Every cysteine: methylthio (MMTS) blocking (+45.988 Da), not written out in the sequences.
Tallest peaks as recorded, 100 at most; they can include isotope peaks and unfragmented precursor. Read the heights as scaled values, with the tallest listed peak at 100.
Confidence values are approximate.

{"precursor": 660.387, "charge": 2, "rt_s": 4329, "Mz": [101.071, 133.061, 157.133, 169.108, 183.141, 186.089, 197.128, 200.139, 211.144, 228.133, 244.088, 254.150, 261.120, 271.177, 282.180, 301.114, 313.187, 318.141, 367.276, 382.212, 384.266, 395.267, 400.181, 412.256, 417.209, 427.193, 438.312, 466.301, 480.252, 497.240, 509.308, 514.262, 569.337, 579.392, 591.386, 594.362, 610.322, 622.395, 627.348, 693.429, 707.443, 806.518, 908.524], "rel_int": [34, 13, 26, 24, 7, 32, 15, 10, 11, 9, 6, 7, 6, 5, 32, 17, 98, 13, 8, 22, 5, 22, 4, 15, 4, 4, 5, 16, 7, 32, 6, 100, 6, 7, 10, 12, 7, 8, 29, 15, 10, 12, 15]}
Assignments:
101.07: imm. Q
133.06: y1
157.13: a2
186.09: int(GQ)
197.13: int(VP)
200.14: int(QV-28)
211.14: int(PL)
228.13: int(QV)
254.15: int(PVG)
261.12: y2
282.18: int(PLA)
301.11: y3-17
313.19: b3
318.14: y3
395.27: int(PLAL)
400.18: y4-17
412.26: b4
417.21: y4
497.24: y5-17
509.31: b5
514.26: y5
591.39: int(PLALPV)
610.32: y6-17
622.40: b6
627.35: y6
693.43: b7
806.52: b8
908.52: y9
ID: AIQVPLALPVGQN (high)
Modified residues: none | Formula: C60H102N16O17 | Protein: Vitellogenin (EOD39_12989, A0A662YPP2) | Location: 1327-1339 | Precursor neutral mass: 1318.759 Da | Stretches of unproven order: A1-Q3

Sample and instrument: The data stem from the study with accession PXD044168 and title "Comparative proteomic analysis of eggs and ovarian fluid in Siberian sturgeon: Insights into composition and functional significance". The sample was prepared from Acipenser baerii. The protein sample was treated with trypsin for digestion. Instrument used: Orbitrap Exploris 480.